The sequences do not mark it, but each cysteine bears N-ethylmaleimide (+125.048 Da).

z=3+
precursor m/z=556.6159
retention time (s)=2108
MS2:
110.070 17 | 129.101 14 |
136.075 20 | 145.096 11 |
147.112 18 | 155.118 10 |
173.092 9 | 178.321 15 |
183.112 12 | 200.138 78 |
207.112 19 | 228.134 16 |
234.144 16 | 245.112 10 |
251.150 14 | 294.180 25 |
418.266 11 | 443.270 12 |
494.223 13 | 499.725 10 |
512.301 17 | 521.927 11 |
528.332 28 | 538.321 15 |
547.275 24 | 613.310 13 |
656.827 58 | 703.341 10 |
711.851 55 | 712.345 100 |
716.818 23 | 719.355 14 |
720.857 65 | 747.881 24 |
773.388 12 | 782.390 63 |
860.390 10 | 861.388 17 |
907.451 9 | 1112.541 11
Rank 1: NLQSLHQQGEDALSK (99%)
Theoretical neutral mass: 1666.8275 Da
Precursor mass error: -1.0 ppm
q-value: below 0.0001
Measured neutral mass: 1666.826 Da
Stretches of unproven order: N1-L2, H6-Q8, G9-D11, A12-L13
Fragment assignments: 147.112 y1+ | 234.144 y2+ | 418.266 y4+ | 719.355 y7+ | 1112.541 y10+ | 613.310 y11++ | 656.827 y12++ | 720.857 y13++ | 228.134 b2+ | 129.101 y1-H2O+ | 711.851 y13-H2O++ | 712.345 y13-NH3++ | 200.138 a2+ | 251.150 int. LH | 110.070 imm(H)

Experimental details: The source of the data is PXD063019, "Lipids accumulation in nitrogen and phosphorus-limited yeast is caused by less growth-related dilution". The study covers Yarrowia lipolytica and Rhodotorula toruloides. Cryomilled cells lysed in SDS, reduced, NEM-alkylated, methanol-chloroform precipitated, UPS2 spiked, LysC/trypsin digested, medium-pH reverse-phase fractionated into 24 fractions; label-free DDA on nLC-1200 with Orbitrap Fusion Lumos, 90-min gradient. Sample conditions: strain: IFO0880; material: cells; method: label-free data-dependent acquisition, Orbitrap Fusion Lumos. The digest was prepared with trypsin. Fragmentation mode: HCD.